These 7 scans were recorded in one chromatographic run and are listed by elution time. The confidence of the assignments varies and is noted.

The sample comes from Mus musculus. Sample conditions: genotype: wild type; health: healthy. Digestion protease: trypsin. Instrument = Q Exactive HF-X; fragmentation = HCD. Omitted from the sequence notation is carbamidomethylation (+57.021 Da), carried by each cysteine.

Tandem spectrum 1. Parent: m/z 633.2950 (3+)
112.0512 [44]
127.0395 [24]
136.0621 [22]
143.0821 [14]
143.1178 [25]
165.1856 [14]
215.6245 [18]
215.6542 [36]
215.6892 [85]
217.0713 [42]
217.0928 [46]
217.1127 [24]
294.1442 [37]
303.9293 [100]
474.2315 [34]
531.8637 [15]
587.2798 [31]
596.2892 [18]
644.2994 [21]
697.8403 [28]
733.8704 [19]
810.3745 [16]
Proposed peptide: not identified

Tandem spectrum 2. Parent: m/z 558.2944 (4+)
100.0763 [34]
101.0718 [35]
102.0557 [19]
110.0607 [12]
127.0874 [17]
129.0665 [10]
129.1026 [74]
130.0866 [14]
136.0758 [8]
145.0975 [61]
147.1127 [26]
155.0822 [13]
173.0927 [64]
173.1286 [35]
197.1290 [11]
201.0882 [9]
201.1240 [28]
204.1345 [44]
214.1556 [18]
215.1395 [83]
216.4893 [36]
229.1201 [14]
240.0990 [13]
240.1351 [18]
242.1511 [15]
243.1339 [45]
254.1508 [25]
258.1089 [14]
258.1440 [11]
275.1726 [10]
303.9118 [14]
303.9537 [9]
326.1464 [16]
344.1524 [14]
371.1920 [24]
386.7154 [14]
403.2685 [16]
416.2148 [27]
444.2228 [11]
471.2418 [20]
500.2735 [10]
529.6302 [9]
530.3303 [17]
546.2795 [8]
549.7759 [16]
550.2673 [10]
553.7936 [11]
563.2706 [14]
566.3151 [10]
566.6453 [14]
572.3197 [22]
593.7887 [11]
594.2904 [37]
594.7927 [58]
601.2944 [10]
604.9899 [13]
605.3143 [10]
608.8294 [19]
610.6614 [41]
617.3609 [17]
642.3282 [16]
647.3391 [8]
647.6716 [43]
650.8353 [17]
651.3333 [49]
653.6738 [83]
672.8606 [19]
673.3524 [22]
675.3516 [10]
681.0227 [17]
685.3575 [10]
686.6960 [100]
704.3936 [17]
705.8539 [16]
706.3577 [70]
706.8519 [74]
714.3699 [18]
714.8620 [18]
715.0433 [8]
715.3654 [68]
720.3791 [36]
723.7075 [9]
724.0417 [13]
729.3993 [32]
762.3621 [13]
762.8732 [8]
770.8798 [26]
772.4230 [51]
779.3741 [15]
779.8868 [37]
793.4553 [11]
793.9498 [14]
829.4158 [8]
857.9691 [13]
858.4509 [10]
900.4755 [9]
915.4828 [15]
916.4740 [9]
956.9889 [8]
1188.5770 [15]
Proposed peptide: no peptide assigned

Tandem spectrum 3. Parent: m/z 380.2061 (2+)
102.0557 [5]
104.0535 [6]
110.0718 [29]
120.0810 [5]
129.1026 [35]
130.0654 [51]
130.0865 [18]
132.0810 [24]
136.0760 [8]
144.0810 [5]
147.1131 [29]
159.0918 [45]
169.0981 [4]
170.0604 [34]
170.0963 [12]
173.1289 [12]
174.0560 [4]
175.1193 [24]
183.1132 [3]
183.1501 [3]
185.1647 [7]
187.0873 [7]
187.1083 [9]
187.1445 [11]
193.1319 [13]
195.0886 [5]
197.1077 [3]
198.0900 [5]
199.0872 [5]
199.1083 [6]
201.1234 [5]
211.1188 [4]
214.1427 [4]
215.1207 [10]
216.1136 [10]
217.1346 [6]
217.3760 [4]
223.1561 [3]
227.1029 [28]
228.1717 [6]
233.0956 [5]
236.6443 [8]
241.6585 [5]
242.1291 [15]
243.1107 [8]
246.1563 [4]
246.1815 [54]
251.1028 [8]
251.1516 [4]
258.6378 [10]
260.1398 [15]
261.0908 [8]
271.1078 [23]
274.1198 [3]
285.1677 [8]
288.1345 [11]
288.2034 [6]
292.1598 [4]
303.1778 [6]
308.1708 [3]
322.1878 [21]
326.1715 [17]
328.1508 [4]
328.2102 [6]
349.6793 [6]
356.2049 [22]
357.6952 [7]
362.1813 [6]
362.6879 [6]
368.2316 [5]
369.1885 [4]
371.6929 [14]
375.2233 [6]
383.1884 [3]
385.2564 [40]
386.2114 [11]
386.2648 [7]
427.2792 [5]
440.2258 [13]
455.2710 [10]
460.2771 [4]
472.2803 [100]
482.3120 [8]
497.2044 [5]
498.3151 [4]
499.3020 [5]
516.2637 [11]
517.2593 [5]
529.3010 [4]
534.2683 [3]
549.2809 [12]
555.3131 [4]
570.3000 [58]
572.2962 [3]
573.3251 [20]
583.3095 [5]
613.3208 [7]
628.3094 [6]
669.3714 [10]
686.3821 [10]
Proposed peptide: no peptide assigned

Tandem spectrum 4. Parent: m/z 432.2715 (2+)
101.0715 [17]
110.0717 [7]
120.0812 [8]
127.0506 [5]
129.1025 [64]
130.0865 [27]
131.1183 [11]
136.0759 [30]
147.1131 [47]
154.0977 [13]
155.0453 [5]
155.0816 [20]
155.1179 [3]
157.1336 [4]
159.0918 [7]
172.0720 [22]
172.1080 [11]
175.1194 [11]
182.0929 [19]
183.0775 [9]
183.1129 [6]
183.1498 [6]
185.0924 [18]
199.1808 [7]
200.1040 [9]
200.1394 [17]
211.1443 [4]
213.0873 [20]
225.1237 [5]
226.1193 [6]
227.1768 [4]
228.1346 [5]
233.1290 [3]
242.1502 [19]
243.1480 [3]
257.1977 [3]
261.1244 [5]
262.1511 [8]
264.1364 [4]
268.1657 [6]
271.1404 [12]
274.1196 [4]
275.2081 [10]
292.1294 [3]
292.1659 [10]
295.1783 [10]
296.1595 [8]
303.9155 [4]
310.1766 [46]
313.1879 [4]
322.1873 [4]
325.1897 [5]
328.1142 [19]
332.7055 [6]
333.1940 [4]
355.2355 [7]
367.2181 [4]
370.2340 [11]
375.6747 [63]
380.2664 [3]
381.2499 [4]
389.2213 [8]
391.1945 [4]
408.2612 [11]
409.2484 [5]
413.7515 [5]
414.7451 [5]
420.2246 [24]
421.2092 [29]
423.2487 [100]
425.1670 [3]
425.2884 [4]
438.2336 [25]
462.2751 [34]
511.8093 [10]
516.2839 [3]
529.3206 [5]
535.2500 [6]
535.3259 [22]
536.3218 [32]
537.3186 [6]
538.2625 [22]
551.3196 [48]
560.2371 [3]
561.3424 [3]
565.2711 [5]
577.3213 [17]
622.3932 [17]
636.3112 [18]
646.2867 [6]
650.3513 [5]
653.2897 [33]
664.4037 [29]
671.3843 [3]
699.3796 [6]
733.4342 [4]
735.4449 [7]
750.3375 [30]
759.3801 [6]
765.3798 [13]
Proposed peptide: KALIQYK
Match confidence: low
Alternatives: KALIYQK - very low
Fragment ions, taking the likeliest candidate: Imm-Q 101.0715, y(1)-H2O+ 129.1025, y(1)-NH3+ 130.0865, Imm-Y 136.0759, y(1)+ 147.1131, b(2)-NH3+ 183.1129, b(2)+ 200.1394, y(2)-H2O+ 292.1659, y(2)+ 310.1766, y(5)++ 332.7055, internal LIQ 355.2355, y(3)-H2O+ 420.2246, y(3)-NH3+ 421.2092, y(3)+ 438.2336, y(4)+ 551.3196, y(5)+ 664.4037, y(6)+ 735.4449

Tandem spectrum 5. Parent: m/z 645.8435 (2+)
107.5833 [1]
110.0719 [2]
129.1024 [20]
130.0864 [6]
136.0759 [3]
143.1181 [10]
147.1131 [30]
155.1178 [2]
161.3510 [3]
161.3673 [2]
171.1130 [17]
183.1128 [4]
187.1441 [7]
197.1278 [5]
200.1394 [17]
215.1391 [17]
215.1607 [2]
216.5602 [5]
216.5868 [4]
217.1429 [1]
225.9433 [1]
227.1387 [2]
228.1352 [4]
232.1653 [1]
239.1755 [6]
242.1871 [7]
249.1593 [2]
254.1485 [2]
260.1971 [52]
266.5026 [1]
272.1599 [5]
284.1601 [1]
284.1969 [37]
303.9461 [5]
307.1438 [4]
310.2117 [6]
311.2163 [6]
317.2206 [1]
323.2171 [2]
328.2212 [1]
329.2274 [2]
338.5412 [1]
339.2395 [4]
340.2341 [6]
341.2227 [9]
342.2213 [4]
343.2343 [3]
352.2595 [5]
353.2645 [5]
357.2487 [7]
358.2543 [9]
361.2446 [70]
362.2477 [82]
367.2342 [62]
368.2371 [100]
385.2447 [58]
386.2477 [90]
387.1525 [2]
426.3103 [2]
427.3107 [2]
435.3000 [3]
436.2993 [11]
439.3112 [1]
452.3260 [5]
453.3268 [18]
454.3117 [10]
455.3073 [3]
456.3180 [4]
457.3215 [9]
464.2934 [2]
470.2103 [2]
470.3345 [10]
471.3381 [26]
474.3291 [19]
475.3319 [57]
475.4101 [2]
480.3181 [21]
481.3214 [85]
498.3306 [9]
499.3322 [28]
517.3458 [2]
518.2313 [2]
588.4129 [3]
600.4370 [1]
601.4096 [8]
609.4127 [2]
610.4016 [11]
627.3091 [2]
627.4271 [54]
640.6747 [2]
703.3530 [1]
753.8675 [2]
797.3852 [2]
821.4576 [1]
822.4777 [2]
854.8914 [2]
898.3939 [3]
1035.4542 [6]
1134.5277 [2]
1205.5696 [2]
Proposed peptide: none found
A peptide near this m/z would explain some peaks: NLDSTTVAVHGEEIYCK [z=3] - y(1)+ 147.1131, b(2)+ 228.1352, y(2)+ 307.1438, y(3)+ 470.2103, y(7)+ 898.3939, y(8)+ 1035.4542, y(9)+ 1134.5277, y(10)+ 1205.5696

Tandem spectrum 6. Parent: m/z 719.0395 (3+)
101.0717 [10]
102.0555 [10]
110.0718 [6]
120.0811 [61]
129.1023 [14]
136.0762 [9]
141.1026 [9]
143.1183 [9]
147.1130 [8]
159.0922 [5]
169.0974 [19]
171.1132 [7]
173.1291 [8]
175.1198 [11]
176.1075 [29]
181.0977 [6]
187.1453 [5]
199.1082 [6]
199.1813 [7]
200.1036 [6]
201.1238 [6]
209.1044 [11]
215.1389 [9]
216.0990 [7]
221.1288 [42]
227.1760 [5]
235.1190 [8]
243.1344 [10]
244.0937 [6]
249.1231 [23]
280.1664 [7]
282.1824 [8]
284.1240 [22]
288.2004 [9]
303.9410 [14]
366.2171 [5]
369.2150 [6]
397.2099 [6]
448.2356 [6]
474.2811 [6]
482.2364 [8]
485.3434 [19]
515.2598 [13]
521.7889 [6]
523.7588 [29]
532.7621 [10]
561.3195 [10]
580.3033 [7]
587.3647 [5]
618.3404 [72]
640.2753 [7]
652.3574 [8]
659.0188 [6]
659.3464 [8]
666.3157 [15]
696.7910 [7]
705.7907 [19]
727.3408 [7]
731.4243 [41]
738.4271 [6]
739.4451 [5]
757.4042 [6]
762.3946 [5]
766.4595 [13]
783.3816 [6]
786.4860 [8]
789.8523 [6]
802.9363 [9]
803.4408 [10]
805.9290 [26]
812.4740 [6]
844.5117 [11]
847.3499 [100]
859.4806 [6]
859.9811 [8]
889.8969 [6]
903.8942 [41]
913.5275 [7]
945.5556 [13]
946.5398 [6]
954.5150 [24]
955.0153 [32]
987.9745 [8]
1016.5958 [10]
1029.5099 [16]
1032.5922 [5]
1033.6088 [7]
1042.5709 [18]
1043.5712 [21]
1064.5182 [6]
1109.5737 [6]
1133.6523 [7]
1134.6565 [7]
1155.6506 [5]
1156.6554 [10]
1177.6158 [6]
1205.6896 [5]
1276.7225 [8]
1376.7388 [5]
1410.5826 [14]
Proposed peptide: none found

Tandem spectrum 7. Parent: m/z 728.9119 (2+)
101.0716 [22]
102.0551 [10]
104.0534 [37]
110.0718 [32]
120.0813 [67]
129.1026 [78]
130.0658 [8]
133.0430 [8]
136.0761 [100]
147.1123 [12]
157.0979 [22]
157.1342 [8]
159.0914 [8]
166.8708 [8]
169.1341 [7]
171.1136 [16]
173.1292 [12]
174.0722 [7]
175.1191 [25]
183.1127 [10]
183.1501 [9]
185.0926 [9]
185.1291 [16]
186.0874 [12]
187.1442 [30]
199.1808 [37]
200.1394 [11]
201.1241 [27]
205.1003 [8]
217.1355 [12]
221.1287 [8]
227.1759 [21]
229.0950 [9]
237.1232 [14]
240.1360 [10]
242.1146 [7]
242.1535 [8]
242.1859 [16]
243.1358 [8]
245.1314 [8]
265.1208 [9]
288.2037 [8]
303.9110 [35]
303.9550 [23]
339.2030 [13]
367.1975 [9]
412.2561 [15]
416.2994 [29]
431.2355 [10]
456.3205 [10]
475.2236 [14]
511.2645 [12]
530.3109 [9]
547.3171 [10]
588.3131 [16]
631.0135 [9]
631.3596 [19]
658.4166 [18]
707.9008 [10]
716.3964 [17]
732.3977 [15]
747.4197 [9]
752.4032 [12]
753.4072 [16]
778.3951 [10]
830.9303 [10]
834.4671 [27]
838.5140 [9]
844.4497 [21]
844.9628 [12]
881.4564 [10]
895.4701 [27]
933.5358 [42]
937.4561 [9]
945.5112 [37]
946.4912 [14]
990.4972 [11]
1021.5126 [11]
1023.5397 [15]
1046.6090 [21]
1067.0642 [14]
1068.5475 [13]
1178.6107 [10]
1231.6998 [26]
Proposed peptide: no reliable match